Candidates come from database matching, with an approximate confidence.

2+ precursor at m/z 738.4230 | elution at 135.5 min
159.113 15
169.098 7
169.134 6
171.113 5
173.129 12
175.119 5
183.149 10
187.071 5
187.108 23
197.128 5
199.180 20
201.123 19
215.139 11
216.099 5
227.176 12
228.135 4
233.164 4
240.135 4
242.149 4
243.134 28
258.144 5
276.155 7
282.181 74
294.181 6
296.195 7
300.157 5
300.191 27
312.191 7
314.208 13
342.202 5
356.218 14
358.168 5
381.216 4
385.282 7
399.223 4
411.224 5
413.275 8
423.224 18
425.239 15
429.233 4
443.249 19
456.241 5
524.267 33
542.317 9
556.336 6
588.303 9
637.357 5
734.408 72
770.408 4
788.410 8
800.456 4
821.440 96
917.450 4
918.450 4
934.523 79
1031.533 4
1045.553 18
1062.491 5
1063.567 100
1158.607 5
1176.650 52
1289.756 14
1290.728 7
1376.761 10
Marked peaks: 1063.567 -> y9; 821.440 -> y7; 934.523 -> y8; 282.181 -> b3-H2O; 734.408 -> y6; 1176.650 -> y10; 524.267 -> y4; 243.134 -> internal LE; 300.191 -> b3; 187.108 -> b2; 199.180 -> internal LL-CO; 201.123 -> internal SL; 443.249 -> internal SLLE; 1045.553 -> y9-H2O; 423.224 -> y3; 159.113 -> a2; 356.218 -> internal LLE; 314.208 -> internal SLL; 227.176 -> internal LL; 173.129 -> internal SL-CO; 215.139 -> internal IT; 1376.761 -> y12; 542.317 -> b5; 588.303 -> internal PITFE; 413.275 -> b4; 169.098 -> b2-H2O; 312.191 -> internal PIT; 276.155 -> y2; 296.195 -> internal SLL-H2O; 385.282 -> a4; 294.181 -> internal PIT-H2O; 411.224 -> y7++; 258.144 -> y2-H2O; 637.357 -> y5; 197.128 -> internal IT-H2O; 399.223 -> internal SPIT
Sequences that fit:
- VSLLELSPITFEK [99%]
Precursor mass error: +2.1 ppm
Matched intensity: 84%
Bonds covered: 11 of 12
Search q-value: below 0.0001
Protein match: 1-deoxy-D-xylulose 5-phosphate reductoisomerase (dxr, O66722)
Position in protein: 276-288
Taxon: Aquifex aeolicus
Neutral mass: 1474.831 Da
Order not fixed by the main ion series: E12-K13

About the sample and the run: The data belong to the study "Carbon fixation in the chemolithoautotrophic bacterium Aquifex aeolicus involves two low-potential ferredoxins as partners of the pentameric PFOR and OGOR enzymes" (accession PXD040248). Sampled organism(s): Aquifex aeolicus. Sample conditions: strain: VF5; material: cells; medium: SME mineral medium with H2/CO2 and thiosulfate; time: late exponential phase; extract: soluble fraction. The digest was prepared with trypsin. For these measurements the instrument was Q Exactive and fragmentation was done by HCD.